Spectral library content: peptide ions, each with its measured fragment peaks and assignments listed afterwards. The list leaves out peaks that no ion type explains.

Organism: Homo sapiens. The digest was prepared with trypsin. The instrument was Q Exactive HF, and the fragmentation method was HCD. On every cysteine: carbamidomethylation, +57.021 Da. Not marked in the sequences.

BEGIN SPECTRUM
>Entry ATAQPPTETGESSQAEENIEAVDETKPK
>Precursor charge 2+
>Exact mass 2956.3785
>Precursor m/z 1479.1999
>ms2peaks
129.103 (6%) [y1-H2O], 173.092 (9%) [b2], 200.103 (6%) [internal AQ], 226.119 (4%) [b3-H2O], 230.150 (4%) [internal TK],
244.166 (7%) [y2], 372.187 (6%) [b4], 425.203 (6%) [internal PPTE], 469.243 (4%) [b5], 473.309 (5%) [y4],
526.249 (4%) [internal PPTET], 602.351 (9%) [y5], 717.379 (11%) [y6], 796.385 (5%) [b8], 816.445 (4%) [y7],
887.479 (10%) [y8], 1016.533 (9%) [y9], 1243.652 (4%) [y11], 1284.604 (12%) [y24-H2O²⁺], 1293.608 (100%) [y24²⁺],
1349.117 (7%) [b26-NH3²⁺], 1372.690 (5%) [y12], 1470.194 (5%) [parent-H2O²⁺], 1501.732 (4%) [y13], 1572.773 (6%) [y14],
1874.897 (4%) [y17], 2161.991 (4%) [y20]
END SPECTRUM
Est. probability: 0.99